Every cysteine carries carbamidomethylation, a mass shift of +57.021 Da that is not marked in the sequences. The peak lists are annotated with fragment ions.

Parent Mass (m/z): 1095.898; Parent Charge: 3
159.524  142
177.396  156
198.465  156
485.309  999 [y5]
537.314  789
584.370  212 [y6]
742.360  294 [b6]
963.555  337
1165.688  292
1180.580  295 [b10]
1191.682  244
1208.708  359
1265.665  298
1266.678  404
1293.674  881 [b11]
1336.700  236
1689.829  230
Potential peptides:
- WQRPSSPPPFLPAASEEAEPAEGLRVPGLAK with an M+1 precursor | 60%
Observed mass: 3284.672 Da (M+1 peak)

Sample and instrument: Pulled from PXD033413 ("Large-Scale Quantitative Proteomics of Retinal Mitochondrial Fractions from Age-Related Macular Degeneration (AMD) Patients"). Species: Homo sapiens. Recorded for this sample: material: retinal pigment epithelium, organelle-enriched fraction; clinical group: no AMD (Minnesota Grading System stage 1). Cleavage enzyme: trypsin. The spectra were recorded on Orbitrap Fusion Lumos.